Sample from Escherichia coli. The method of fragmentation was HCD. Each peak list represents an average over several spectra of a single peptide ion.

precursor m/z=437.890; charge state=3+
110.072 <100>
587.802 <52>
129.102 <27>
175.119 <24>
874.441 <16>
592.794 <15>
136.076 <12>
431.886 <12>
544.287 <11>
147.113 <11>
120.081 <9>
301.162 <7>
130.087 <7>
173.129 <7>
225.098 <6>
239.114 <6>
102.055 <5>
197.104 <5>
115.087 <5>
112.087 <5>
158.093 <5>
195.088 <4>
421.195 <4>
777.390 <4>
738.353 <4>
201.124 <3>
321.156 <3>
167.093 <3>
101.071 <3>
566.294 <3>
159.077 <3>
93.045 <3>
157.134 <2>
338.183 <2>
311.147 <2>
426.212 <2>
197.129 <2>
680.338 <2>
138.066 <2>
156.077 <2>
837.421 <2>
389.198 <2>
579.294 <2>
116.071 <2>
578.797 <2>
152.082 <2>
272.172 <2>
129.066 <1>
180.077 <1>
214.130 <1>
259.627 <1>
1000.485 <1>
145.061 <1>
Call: HSGRPPNEVYR (0.99)
Chemical formula: C56H86N20O17
Calculated monoisotopic mass: 1310.6480 Da
Bonds covered: 8 of 10
Protein: Cytoplasmic trehalase (treF, P62601)
Taxon: Escherichia coli
Order not shown by the fragments: G3-R4, E8-V9
Matched peaks:
110.072  immonium H
587.802  y10^2
175.119  y1
874.441  y7
136.076  immonium Y
431.886  parent-18^3
544.287  y9^2
301.162  int. SGR
225.098  b2
102.055  immonium E
197.104  a2
112.087  immonium R-17
158.093  y1-17
421.195  b4-17
777.390  y6
321.156  y2-17
566.294  y4
338.183  y2
680.338  y5
389.198  y6^2
579.294  y10-17^2
578.797  y10-18^2
214.130  int. GR
259.627  b5-17^2
145.061  int. SG